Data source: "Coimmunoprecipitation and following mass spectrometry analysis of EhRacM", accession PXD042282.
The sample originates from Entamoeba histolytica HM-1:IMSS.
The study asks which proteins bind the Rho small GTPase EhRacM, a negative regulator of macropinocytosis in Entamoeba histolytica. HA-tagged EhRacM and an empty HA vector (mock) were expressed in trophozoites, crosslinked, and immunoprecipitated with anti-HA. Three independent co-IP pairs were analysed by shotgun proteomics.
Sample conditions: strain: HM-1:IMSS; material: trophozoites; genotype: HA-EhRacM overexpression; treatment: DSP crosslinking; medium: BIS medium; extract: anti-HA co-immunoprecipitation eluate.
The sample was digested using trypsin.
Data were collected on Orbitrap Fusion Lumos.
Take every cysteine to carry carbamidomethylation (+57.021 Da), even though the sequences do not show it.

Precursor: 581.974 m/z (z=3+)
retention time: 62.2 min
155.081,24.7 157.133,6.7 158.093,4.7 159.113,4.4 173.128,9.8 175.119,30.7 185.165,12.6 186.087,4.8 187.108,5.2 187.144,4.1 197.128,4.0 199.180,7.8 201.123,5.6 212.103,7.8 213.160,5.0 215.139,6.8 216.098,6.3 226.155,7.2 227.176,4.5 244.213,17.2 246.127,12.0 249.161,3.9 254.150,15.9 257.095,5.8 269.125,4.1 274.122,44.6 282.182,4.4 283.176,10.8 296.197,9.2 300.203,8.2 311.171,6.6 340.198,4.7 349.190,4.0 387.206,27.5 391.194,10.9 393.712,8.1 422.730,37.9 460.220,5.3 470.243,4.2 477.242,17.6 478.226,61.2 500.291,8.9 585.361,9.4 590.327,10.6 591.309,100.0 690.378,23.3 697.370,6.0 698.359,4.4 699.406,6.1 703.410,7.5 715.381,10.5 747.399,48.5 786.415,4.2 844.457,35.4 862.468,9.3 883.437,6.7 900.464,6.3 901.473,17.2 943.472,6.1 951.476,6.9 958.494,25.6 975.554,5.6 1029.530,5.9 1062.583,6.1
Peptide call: LCIITNAGGPGVISTDR [99%]
Elemental formula: C73H126N22O25S
Protein: Acetyl-CoA synthetase, putative (EHI_178960, C4LUV9)
Residues: 299-315
Observed mass: 1742.900 Da
Peak annotations: 155.081 GP internal, 158.093 y1-NH3, 173.128 IS-CO internal, 175.119 y1, 185.165 VI-CO internal, 186.087 NA internal, 187.144 IT-CO internal, 197.128 IT-H2O internal, 199.180 II-CO internal, 201.123 IS internal, 212.103 GGP internal, 213.160 VI internal, 215.139 IT internal, 216.098 TN internal, 227.176 II internal, 246.127 a2, 254.150 PGV internal, 269.125 GGPG internal, 274.122 b2, 311.171 GPGV internal, 387.206 b3, 391.194 y3, 422.730 y8++, 460.220 y4-H2O, 478.226 y4, 500.291 b4, 591.309 y5, 690.378 y6, 697.370 b6-H2O, 698.359 b6-NH3, 715.381 b6, 747.399 y7, 786.415 b7, 844.457 y8, 883.437 b9-NH3, 900.464 b9, 901.473 y9, 958.494 y10, 1029.530 y11
Further peaks fit a co-eluting peptide: VSLYNPVELK (2+, m/z 581.33): 187.108 b2, 585.361 y5, 699.406 y6, 862.468 y7, 975.554 y8, 1062.583 y9